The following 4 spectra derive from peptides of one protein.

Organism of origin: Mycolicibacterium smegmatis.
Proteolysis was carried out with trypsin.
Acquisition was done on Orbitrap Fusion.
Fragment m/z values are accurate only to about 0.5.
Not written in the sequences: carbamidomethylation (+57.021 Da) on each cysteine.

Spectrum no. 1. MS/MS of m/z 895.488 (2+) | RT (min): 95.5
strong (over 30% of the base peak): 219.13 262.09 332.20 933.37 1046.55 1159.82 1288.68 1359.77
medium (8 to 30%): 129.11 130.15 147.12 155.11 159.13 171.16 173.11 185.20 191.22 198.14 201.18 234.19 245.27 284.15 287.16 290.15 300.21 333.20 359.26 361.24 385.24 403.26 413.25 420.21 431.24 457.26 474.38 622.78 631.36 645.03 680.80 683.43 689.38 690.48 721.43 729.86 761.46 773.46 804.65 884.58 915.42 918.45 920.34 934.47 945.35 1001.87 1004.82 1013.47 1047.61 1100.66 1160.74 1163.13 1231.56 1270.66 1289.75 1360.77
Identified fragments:
* 129.11 = y1-H2O
* 147.12 = y1
* 191.22 = a2
* 201.18 = b2-H2O
* 219.13 = b2
* 234.19 = y2
* 332.20 = b3
* 403.26 = a4
* 413.25 = b4-H2O
* 420.21 = y4
* 431.24 = b4
* 474.38 = a5
* 631.36 = b6
* 645.03 = y11²⁺
* 689.38 = y6
* 690.48 = y6 M+1
* 729.86 = y13²⁺
* 915.42 = y8-H2O
* 933.37 = y8
* 934.47 = y8 M+1
* 1046.55 = y9
* 1047.61 = y9 M+1
* 1159.82 = y10
* 1160.74 = y10 M+1
* 1270.66 = y11-H2O
* 1288.68 = y11
* 1289.75 = y11 M+1
* 1359.77 = y12
* 1360.77 = y12 M+1
Likeliest peptide: FALVAEILEDRLGESK
Assignment confidence: 99%
Competing matches: none found

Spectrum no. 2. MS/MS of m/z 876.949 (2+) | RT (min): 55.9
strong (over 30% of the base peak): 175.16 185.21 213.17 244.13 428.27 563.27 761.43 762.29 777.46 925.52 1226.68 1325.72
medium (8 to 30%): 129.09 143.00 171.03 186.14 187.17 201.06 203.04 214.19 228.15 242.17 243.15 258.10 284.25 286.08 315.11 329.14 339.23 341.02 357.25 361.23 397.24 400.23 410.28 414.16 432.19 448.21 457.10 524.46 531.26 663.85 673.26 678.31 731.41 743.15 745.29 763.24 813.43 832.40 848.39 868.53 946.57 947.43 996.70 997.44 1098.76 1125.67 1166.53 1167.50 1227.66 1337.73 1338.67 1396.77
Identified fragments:
* 129.09 = y1-H2O
* 187.17 = b2
* 244.13 = b3
* 339.23 = b4-H2O
* 357.25 = b4
* 400.23 = a5
* 410.28 = b5-H2O
* 428.27 = b5
* 563.27 = y4 or y10²⁺
* 868.53 = y7
* 925.52 = y8
* 996.70 = y9
* 1125.67 = y10
* 1226.68 = y11
* 1227.66 = y11 M+1
* 1325.72 = y12
* 1396.77 = y13
Likeliest peptide: DAGIAVTEAGSAFPYRK
Assignment confidence: 99%
Competing matches: none found

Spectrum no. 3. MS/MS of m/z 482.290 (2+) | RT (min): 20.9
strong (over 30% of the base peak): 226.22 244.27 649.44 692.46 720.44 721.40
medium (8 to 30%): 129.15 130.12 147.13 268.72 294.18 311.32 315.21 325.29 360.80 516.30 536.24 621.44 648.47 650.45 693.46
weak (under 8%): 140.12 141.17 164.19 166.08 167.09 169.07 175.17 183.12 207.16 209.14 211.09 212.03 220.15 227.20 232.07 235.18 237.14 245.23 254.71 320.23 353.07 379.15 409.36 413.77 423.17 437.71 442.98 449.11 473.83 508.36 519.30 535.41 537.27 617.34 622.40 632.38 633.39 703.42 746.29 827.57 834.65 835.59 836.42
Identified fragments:
* 129.15 = y1-H2O
* 147.13 = y1
* 226.22 = y2-H2O
* 244.27 = y2
* 268.72 = b4²⁺
* 294.18 = b2
* 315.21 = y3
* 325.29 = b5²⁺
* 360.80 = b6²⁺
* 413.77 = y7²⁺
* 423.17 = b3
* 519.30 = b4-NH3
* 536.24 = b4
* 537.27 = b4 M+1
* 621.44 = a5
* 632.38 = b5-NH3
* 649.44 = b5
* 650.45 = b5 M+1
* 692.46 = a6
* 703.42 = b6-NH3
* 720.44 = b6
* 721.40 = b6 M+1
Likeliest peptide: HRELIAPK
Assignment confidence: 99%
Competing matches: none found

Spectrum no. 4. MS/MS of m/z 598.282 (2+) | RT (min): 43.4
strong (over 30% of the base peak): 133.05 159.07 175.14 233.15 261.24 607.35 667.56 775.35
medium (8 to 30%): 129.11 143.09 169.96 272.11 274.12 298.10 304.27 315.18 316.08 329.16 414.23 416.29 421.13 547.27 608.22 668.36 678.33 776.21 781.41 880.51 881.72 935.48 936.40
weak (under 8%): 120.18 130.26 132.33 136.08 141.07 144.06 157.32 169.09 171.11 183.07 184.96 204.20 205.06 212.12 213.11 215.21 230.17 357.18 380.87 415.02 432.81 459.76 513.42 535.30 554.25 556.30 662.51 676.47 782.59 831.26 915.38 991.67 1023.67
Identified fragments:
* 136.08 = immonium Y
* 175.14 = y1
* 233.15 = a2
* 261.24 = b2
* 272.11 = y2-H2O
* 304.27 = y5²⁺
* 421.13 = b3
* 607.35 = y5
* 608.22 = y5 M+1
* 678.33 = y6
* 775.35 = y7
* 776.21 = y7 M+1
* 935.48 = y8
Likeliest peptide: FLCPAPGYDR
Assignment confidence: 99%
Competing matches: none found

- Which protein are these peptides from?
  Putative aminotransferase MSMEG_6286/MSMEI_6121 (MSMEG_6286, A0R5R7).

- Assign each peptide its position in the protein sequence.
  FLCPAPGYDR (134-143), HRELIAPK (316-323), FALVAEILEDRLGESK (324-339), DAGIAVTEAGSAFPYRK (370-386).

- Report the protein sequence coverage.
  Sequence coverage: 51/428 residues, 12%.